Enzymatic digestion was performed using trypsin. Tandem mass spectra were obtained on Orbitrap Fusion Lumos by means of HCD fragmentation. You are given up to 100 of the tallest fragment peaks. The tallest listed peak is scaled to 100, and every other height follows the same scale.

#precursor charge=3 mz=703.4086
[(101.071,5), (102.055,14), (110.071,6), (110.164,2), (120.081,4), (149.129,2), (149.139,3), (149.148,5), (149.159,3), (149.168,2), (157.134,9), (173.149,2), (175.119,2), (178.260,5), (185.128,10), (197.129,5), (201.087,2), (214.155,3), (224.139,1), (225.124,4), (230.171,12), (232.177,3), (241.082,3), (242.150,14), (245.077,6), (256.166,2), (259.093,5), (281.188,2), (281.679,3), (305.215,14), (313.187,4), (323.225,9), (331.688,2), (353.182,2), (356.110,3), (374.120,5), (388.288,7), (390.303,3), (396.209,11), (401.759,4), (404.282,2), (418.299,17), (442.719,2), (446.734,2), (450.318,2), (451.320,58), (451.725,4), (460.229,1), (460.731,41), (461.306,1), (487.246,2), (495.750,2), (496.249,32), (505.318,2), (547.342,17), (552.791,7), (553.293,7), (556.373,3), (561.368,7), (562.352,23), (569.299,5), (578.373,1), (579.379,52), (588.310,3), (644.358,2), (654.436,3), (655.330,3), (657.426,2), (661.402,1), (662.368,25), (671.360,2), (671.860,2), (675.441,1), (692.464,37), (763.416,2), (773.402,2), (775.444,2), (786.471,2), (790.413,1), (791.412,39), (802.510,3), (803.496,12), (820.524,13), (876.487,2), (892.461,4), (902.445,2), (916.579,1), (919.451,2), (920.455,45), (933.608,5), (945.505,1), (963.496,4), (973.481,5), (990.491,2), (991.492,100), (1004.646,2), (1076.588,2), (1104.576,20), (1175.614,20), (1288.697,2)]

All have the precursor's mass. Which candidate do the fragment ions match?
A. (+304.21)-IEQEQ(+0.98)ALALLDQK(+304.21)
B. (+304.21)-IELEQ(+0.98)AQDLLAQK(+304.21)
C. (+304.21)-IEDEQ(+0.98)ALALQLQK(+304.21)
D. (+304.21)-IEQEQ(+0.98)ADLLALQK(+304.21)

Candidate C. The number of matched b and y ions is 4 for A, 4 for B, 15 for C and 5 for D.

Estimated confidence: secure, 99%
Annotated peaks:
b6: 991.492
y1: 451.320
y2: 579.379
b5: 920.455
b4: 791.412
y3: 692.464
b3: 662.368
y2-17: 562.352
b7: 1104.576
b8: 1175.614
b1: 418.299
b2: 547.342
imm. E: 102.055
int LQ: 242.150
intact tag: 305.215
y4: 820.524
y4-17: 803.496
int AL: 185.128
int AL-28: 157.134
y2-18: 561.368
int ED: 245.077
imm. Q: 101.071
y5: 933.608
int EQ(+0.98): 259.093
int EDE: 374.120
b6-18: 973.481
int ALQ: 313.187
a6: 963.496
a5: 892.461
y2-17^2: 281.679
int LQ-28: 214.155
int EDE-18: 356.110
int EQ(+0.98)-18: 241.082
a1: 390.303
y4-18: 802.510
b5-18: 902.445
b9: 1288.697
a7: 1076.588
a4: 763.416
b3-18: 644.358
int Q(+0.98)A: 201.087
b4-18: 773.402
y6: 1004.646
int ALA: 256.166
y3-17: 675.441
y5-17: 916.579